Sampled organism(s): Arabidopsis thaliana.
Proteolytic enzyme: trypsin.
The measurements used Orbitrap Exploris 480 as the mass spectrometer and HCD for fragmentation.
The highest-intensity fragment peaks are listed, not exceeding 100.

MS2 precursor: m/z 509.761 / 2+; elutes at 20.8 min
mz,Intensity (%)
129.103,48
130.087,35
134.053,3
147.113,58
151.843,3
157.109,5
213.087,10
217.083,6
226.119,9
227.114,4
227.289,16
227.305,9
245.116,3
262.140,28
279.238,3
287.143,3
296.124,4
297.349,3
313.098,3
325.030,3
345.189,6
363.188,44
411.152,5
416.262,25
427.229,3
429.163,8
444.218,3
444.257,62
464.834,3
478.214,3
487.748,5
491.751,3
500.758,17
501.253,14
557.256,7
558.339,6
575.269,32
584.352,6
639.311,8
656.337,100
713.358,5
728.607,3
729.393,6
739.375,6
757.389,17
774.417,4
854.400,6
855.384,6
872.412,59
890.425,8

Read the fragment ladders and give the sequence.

The neutral mass of the precursor (m/z 509.761, 2+) is 1017.507 Da.

y ladder (C-terminus first), start = water + proton (19.018):
y1 147.113: +128.095 = K
y2 262.140: +115.027 = D
y3 363.188: +101.048 = T
y4 478.214: +115.026 = D
y5 575.269: +97.055 = P
From the last y ion to the whole peptide (MH+): 443.25 = an unassigned stretch

b series read N-terminus first; origin at a proton (1.007):
b ion 345.189: +344.182 = an unassigned stretch
b ion 444.257: +99.068 = V
b ion 656.337: +212.080 = possibly D + P (order not shown)
b ion 757.389: +101.052 = T
b ion 872.412: +115.023 = D
Final b -> MH+ less water: 128.09 = K

That gives [344.182]VPDTDK; these steps do not settle the rest.

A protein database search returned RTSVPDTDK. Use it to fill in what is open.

RTS accounts for the 344.182 gap (calc. 344.181).
Peptide mass: 1017.509 Da (calculated).

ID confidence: 0.99
Matched peaks:
ion	m/z
y1-H2O+	129.103
y1-NH3+	130.087
y1+	147.113
internal-PD	213.087
internal-DT	217.083
y2-NH3+	245.116
y2+	262.140
b3+	345.189
y3+	363.188
a4+	416.262
b4-NH3+	427.229
internal-PDTD	429.163
b4+	444.257
y4+	478.214
parent-H2O++	500.758
parent-NH3++	501.253
y5-H2O+	557.256
y5+	575.269
b6-NH3+	639.311
b6+	656.337
a7+	729.393
b7-H2O+	739.375
b7+	757.389
b8-H2O+	854.400
b8-NH3+	855.384
b8+	872.412